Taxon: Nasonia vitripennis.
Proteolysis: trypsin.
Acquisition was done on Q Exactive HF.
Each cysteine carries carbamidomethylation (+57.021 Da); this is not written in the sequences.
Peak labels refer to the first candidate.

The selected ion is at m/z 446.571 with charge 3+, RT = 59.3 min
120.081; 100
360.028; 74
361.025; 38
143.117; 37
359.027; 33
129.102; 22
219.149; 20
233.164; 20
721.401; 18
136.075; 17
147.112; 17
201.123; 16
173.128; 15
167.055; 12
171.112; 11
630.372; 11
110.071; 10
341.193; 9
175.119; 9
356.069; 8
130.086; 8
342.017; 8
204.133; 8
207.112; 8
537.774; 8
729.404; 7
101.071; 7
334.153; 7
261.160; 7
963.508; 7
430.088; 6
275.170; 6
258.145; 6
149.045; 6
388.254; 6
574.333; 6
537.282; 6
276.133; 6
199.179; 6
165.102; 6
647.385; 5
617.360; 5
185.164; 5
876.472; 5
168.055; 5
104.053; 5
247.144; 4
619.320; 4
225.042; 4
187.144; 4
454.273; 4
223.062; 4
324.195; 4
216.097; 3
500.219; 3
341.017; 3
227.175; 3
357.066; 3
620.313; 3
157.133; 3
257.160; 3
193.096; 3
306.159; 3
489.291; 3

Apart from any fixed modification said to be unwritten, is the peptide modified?
The answer is no.

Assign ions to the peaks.
y1 +K = 147.112, y2 +G = 204.133, y3 +H = 341.193, y4 +L = 454.273, y6 +FQ = 729.404, y7 +F = 876.472, y8 +S = 963.508, b2 +VF = 247.144, y1-H2O = 129.102, y1-NH3 = 130.086, y9-H2O++ = 537.282, y9-NH3++ = 537.774, a2 = 219.149, Q immonium = 101.071, H immonium = 110.071, F immonium = 120.081

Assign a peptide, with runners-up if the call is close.
VFQSFFQLHGK 99%